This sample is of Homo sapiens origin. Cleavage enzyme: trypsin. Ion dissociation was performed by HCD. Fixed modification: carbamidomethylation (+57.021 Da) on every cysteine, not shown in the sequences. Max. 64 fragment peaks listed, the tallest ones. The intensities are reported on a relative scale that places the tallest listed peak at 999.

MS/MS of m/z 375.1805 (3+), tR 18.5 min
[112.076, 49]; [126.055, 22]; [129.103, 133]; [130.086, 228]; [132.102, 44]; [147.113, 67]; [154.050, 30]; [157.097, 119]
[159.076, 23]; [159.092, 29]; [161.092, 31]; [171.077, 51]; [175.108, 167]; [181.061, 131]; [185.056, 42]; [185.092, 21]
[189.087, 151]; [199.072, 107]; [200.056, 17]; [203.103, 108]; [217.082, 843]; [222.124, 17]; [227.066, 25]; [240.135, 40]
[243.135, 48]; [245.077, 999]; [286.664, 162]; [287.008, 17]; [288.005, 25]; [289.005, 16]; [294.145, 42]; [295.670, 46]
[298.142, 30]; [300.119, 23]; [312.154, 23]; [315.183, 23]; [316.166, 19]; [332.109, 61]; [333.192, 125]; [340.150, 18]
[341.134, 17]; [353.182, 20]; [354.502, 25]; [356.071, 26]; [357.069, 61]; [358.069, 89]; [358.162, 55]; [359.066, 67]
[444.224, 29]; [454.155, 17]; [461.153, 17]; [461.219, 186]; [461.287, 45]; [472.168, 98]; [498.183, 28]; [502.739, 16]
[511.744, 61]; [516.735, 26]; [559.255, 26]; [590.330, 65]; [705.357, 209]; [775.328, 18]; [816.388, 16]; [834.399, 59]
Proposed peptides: {"TTSEDEKWK": 0.99}
PTMs: none
Formula: C48H74N12O19
Calculated mass: 1122.5193 Da
Precursor mass error: +0.3 ppm
Explained intensity: 36%
Protein: Epidermal growth factor-like protein 6 (EGFL6, Q8IUX8)
Measured neutral mass: 1122.520 Da
Stretches of unproven order: none
Ion assignments:
mz,ion
130.086,y1-NH3
705.357,y5
461.219,y7²⁺
175.108,a2
286.664,y4-H2O²⁺
129.103,y1-H2O
333.192,y2
203.103,b2
147.113,y1
590.330,y4
332.109,int(SED)
511.744,y8²⁺
834.399,y6
295.670,y4²⁺
461.287,y3
444.224,int(EKW)
159.092,Imm-W
559.255,int(DEKW)
315.183,y2-H2O
185.092,b2-H2O
353.182,y5²⁺
316.166,y2-NH3
461.153,int(SEDE)
816.388,y6-H2O
502.739,y8-H2O²⁺